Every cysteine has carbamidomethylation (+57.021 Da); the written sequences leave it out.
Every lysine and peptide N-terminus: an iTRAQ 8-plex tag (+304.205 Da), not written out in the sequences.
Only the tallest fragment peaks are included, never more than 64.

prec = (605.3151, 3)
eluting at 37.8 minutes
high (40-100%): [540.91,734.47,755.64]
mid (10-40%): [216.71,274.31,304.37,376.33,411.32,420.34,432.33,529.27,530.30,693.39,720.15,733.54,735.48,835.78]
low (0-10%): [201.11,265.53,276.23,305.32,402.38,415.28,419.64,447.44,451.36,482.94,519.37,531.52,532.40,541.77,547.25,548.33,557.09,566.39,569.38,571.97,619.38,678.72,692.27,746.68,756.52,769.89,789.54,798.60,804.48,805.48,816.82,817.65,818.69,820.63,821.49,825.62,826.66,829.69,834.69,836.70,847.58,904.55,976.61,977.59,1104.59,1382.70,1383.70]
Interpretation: AATADLEQYDRTR (confident)
PTMs: only the fixed ones; Elemental formula: C69[13C]7H124N23[15N]O27; Explained intensity: 59%; Bonds covered: 11 of 12; Protein match: Nucleobindin-2 (Nucb2, Q9JI85); Precursor neutral mass: 1812.923 Da; Stretches of unproven order: T3-A4
Ions assigned: {"y3++": 216.71, "y4++ or y6-H2O+++": 274.31, "y2": 276.23, "b1": 376.33, "y6++": 419.64, "y3": 432.33, "b2": 447.44, "y4-H2O": 529.27, "y4-NH3 or b3-H2O": 530.30, "y8++": 540.91, "y4": 547.25, "b4": 619.38, "y5-NH3": 693.39, "y12++": 720.15, "b5": 734.47, "b5 isotope": 735.48, "b11++": 769.89, "b12++": 820.63, "y6-NH3": 821.49, "b6": 847.58, "b7": 976.61, "b7 isotope": 977.59, "b8": 1104.59, "b10": 1382.70, "b10 isotope": 1383.70}

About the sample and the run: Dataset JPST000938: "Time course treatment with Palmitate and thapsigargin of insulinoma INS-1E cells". Species: Rattus rattus. Sample details: material: INS-1E insulinoma cells; strain: INS-1E. The peptides result from digestion with trypsin. Acquisition details: instrument LTQ Orbitrap Velos, fragmentation CID. Fragments were measured at unit resolution, so match them within 0.5 m/z.